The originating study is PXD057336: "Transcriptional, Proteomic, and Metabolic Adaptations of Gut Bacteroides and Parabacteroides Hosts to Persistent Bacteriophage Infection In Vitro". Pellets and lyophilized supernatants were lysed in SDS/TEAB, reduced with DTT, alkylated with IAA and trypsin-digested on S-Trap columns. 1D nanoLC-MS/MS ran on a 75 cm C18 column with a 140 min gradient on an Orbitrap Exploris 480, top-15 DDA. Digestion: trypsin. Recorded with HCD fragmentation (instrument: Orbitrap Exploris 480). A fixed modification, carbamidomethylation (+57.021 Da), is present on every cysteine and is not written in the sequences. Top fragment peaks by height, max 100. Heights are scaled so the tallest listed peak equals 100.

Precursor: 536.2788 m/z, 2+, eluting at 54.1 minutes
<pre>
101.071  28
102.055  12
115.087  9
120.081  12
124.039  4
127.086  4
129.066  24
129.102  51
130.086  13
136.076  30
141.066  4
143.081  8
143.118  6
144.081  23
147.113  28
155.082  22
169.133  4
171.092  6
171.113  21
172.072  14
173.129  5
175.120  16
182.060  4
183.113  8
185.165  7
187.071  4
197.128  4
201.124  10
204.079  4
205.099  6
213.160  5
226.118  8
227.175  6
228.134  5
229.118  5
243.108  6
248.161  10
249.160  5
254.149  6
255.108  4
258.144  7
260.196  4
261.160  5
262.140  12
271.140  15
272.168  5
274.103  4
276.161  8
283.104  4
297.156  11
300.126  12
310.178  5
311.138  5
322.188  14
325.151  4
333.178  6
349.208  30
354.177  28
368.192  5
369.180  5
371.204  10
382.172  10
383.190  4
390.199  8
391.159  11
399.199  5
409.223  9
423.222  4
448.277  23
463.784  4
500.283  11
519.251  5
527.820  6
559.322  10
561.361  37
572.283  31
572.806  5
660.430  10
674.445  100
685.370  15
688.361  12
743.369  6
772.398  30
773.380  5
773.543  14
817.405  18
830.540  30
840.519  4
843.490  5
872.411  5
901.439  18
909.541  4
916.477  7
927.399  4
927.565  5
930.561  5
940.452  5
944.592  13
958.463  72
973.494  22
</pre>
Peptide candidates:
1) IGESIYYAR: 0.99
Modified residues: none
Calculated mass: 1070.5397 Da
Observed mass: 1070.543 Da
Assigned peaks: 102.055 (immonium E); 136.076 (immonium Y); 143.118 (a2); 171.113 (b2); 175.120 (y1); 274.103 (int GES); 369.180 (b4-H2O); 409.223 (y3); 572.283 (y4); 685.370 (y5); 772.398 (y6); 901.439 (y7); 940.452 (y8-H2O); 958.463 (y8)